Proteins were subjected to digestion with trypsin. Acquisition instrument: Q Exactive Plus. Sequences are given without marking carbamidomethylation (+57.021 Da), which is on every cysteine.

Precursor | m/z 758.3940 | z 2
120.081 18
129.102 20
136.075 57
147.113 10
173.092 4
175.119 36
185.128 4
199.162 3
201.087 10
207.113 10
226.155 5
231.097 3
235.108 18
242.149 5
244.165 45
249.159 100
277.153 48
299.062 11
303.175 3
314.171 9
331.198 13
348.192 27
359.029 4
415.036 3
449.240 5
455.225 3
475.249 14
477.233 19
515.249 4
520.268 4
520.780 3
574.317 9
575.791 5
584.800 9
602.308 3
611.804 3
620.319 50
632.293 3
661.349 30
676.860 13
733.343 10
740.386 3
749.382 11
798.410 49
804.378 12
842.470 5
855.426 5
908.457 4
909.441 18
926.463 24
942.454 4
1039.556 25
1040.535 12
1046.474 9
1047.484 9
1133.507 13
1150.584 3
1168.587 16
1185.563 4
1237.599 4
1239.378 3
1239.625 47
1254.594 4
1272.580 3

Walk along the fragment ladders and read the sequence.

Precursor: m/z 758.3940; charge: 2+; neutral mass: 1514.773 Da.

y ladder, starting at 19.018 for water plus a proton, read from the C-terminus:
y1 147.113: +128.095 = K
y2 244.165: +97.052 = P
y3 331.198: +87.033 = S
y5 475.249: +144.051 = tentatively G + S, order unknown
y6 574.317: +99.068 = V
y7 661.349: +87.032 = S
y8 798.410: +137.061 = H
y9 926.463: +128.053 = Q
y10 1039.556: +113.093 = L/I
y11 1168.587: +129.031 = E
y12 1239.625: +71.038 = A
MH+ minus the last y ion: 276.16 = tentatively L/I + Y, order unknown

The b series goes from the N-terminus, and its starting value is a proton (1.007):
b2 277.153: +276.146 = tentatively L/I + Y, order unknown
b3 348.192: +71.039 = A
b4 477.233: +129.041 = E
b 855.426: +378.193 = an unresolved gap
b 942.454: +87.028 = S

Partial sequence: (276.146 Da)AELQHSV(144.051 Da)SPK. L = Leu or Ile.

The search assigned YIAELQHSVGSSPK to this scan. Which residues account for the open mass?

YI weighs 276.147, for the gap of 276.146.
GS weighs 144.053, for the gap of 144.051.
Total: 1514.773 Da calculated, 1514.773 Da from the precursor.

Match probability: 99%
What each peak is:
129.102: y1-H2O
136.075: Y immonium
147.113: y1
173.092: int(AE-CO)
185.128: int(IA)
201.087: int(AE)
226.155: y2-H2O
242.149: int(LQ)
244.165: y2
249.159: a2
277.153: b2
314.171: y3-NH3
331.198: y3
348.192: b3
449.240: a4
455.225: y9-NH3^2
475.249: y5
477.233: b4
574.317: y6
575.791: y11-H2O^2
584.800: y11^2
611.804: y12-NH3^2
620.319: y12^2
661.349: y7
676.860: y13^2
749.382: p-H2O^2
798.410: y8
855.426: b7
908.457: y9-H2O
909.441: y9-NH3
926.463: y9
942.454: b8
1039.556: y10
1150.584: y11-H2O
1168.587: y11
1239.625: y12
1254.594: b12-H2O
Probably co-isolated: YAFSGGQATEAEQR (2+), giving y1 175.119, b2 235.108, y2 303.175, y5 632.293, y6 733.343, y7 804.378, y11 1133.507